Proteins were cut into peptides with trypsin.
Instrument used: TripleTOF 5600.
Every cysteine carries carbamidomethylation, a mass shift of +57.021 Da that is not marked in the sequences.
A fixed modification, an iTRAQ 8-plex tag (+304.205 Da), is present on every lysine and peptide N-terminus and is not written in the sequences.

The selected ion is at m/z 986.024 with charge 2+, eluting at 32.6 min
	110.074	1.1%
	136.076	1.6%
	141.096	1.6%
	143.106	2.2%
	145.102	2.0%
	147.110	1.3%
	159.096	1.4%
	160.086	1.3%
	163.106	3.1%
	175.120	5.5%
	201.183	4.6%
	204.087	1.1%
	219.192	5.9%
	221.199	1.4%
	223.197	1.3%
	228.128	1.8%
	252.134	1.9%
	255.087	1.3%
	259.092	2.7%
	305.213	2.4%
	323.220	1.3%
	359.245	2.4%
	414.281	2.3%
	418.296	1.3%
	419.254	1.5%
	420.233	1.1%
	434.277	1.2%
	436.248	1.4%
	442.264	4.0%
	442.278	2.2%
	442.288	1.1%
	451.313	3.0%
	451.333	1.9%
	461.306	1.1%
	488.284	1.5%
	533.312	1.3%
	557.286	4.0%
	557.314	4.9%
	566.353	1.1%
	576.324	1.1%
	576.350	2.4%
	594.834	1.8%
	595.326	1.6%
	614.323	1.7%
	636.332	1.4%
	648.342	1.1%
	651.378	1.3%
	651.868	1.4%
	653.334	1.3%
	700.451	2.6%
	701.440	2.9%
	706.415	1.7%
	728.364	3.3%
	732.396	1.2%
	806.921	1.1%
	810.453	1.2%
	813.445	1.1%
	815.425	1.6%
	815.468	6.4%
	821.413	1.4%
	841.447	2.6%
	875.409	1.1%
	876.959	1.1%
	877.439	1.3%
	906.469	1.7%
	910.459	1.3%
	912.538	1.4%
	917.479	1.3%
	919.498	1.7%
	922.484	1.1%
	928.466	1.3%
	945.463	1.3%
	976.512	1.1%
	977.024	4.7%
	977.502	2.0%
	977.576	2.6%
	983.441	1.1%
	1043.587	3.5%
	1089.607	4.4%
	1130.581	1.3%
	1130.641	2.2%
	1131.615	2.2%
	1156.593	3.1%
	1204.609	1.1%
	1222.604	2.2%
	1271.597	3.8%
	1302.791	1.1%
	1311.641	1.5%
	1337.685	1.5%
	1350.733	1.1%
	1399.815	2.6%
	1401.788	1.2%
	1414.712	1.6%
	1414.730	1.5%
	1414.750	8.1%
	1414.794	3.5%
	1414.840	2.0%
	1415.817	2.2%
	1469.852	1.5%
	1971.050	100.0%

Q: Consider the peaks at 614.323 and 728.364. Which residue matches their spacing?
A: The gap amounts to 114.041; the matching residue is asparagine (N) at residue mass 114.043.

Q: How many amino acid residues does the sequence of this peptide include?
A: Length: 15 residues.

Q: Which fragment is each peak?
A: {"y1": 175.120, "y3": 359.245, "y4": 488.284, "y7": 815.468, "y9": 1043.587, "y13": 1414.750, "b1": 442.278, "b3": 614.323, "b4": 728.364, "b5": 841.447, "b6": 928.466, "b8": 1156.593, "b9": 1271.597, "b12 2+": 806.921, "y10-NH3 2+": 557.286, "b6-H2O": 910.459, "a1": 414.281, "p-H2O 2+": 977.024, "p-NH3 2+": 977.502, "p": 1971.050, "Imm-H": 110.074, "whole tag": 305.213}

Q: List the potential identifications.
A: HN(deam)GNISLDDVIEIAR
How sure: confident